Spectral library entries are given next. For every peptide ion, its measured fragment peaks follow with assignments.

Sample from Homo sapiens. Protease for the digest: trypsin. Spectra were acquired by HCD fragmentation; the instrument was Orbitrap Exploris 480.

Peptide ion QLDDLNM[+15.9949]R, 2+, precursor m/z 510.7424
- 120.081 [10]
- 129.066 [5]
- 129.102 [15]
- 130.065 [8]
- 130.086 [11]
- 136.076 [17]
- 136.200 [4]
- 147.113 [20]
- 159.092 [5]
- 173.129 [16]
- 175.119 [16] [y_1]
- 181.042 [5]
- 196.145 [13]
- 197.129 [20]
- 201.123 [11]
- 214.155 [12] [a_2]
- 224.140 [5] [b_2-H2O]
- 225.123 [8] [b_2-NH3]
- 227.176 [7]
- 227.291 [26]
- 227.299 [100]
- 255.145 [7]
- 258.156 [5] [y_2-CH4SO]
- 310.176 [12]
- 322.154 [5] [y_2]
- 339.167 [6] [b_3-H2O]
- 340.150 [6] [b_3-NH3]
- 372.199 [9] [y_3-CH4SO]
- 386.696 [7]
- 390.171 [6] [y_6²⁺]
- 397.207 [6]
- 401.201 [5]
- 436.198 [16] [y_3]
- 442.521 [4]
- 444.281 [6]
- 449.882 [5]
- 454.192 [6] [b_4-H2O]
- 455.178 [7] [b_4-NH3]
- 466.242 [4]
- 469.738 [37]
- 472.255 [7]
- 475.187 [8]
- 476.688 [5]
- 483.694 [5]
- 484.193 [16]
- 485.283 [7] [y_4-CH4SO]
- 493.199 [6]
- 496.181 [5]
- 501.737 [27] [precursor-H2O²⁺]
- 501.760 [7]
- 502.203 [7]
- 504.596 [7]
- 549.281 [10] [y_4]
- 557.810 [7]
- 577.273 [4]
- 606.817 [5]
- 660.345 [4]
- 664.308 [10] [y_5]
- 715.338 [13] [y_6-CH4SO]
- 779.334 [24] [y_6]
- 793.395 [7]
- 821.377 [22]
- 922.428 [7]
- 1093.471 [5]
Match confidence: high, 99%